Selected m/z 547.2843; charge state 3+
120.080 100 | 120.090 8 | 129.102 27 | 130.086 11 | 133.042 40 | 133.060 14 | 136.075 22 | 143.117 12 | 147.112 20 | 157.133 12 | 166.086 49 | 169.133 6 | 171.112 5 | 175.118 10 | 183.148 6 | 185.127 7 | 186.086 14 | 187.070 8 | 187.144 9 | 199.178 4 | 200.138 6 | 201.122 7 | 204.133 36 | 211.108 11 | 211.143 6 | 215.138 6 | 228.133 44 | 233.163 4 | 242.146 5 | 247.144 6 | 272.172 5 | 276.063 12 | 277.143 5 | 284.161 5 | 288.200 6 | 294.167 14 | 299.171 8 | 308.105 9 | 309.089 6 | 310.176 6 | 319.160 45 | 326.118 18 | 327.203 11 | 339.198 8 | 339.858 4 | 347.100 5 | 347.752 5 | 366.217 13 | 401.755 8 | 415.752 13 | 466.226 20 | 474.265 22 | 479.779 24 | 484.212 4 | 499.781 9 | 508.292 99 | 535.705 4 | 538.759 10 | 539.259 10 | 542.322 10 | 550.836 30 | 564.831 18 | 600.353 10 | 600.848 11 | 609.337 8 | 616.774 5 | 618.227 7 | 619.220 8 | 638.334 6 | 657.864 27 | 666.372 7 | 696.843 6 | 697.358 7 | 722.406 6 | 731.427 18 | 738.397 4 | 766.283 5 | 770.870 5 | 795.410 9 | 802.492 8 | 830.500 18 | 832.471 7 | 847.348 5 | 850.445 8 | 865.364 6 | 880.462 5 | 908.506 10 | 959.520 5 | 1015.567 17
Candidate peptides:
1) HRPIGLGVQGLADC[Carbamidomethyl]F | near certain
Mods: carbamidomethylation on C14; Molecular formula: C72H114N22O20S; Calculated mass: 1638.8300 Da; Explained intensity: 47%; Bonds covered: 9 of 14; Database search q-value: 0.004; Source protein: Ribonucleoside-diphosphate reductase large subunit (rnr-1, Q03604); Taxon: Caenorhabditis elegans; Peptide ends: one end was not made by the enzyme
Peaks accounted for:
- y1, 166.09
- y2, 326.12
- b2, 294.17
- b7, 731.43
- b7^2, 366.22
- b8, 830.50
- b8^2, 415.75
- b9^2, 479.78
- b10, 1015.57
- b10^2, 508.29
- b11^2, 564.83
- b12^2, 600.35
- b13^2, 657.86
- y2-H2O, 308.11
- b2-NH3, 277.14
- b10-NH3^2, 499.78
- GLG internal, 228.13
- GLA internal, 242.15
- QGL internal, 299.17
- GLGV internal, 327.20
- ADC[Carbamidomethyl] internal, 347.10
- imm F, 120.08
- imm C(cam), 133.04

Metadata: In terms of species, the sample is from Caenorhabditis elegans. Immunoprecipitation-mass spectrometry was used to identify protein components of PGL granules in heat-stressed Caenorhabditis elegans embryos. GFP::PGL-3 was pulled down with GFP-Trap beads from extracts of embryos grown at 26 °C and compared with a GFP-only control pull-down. Recorded for this sample: material: embryos; treatment: heat stress (26 °C); extract: GFP-Trap immunoprecipitation. Digestion protease: trypsin. The peptide ions were fragmented by HCD; the mass spectrometer was Orbitrap Exploris 480.